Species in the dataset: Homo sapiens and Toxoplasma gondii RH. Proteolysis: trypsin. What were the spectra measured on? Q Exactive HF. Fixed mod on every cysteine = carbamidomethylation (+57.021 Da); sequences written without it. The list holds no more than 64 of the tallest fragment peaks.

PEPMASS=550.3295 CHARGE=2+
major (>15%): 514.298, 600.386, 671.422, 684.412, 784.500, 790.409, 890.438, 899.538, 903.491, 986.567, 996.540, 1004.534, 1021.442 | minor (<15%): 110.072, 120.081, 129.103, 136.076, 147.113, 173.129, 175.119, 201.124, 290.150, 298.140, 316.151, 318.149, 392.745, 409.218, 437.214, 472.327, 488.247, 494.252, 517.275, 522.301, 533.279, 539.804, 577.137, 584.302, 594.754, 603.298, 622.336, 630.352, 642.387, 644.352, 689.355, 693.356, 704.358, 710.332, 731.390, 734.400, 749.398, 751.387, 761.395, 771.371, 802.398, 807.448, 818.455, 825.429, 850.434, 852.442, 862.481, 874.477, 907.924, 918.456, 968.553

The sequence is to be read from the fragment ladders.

Neutral mass 1098.644 Da (precursor m/z 550.3295, 2+).

Reading the y ions from the C-terminus, with water plus a proton (19.018) as the start:
y1 175.119: +156.101 = R
y(n) 472.327: +297.208 = an unread stretch
y(n) 600.386: +128.059 = Q
y(n) 671.422: +71.036 = A
y(n) 784.500: +113.078 = L/I
y(n) 899.538: +115.038 = D
y(n) 986.567: +87.029 = S
From the last y ion up to MH+: 113.08 = L/I

For the b series, read from the N-terminus and start from a proton (1.007):
b2 201.124: +200.117 = a gap that fits L/I + S, or T + V (order open)
b3 316.151: +115.027 = D

Combined: LSDLAQ[297.208]R. These steps give only the mass of each gap. Mass does not tell L from I, so L stands for either.

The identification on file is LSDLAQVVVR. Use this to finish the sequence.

VVV accounts for the 297.208 gap (calc. 297.205).
The whole peptide comes to 1098.640 Da, against 1098.644 measured.

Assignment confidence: confident, 99%
What each peak is: 173.129 [a2], 175.119 [y1], 201.124 [b2], 298.140 [b3-H2O], 316.151 [b3], 472.327 [y4], 600.386 [y5], 671.422 [y6], 784.500 [y7], 899.538 [y8], 968.553 [y9-H2O], 986.567 [y9]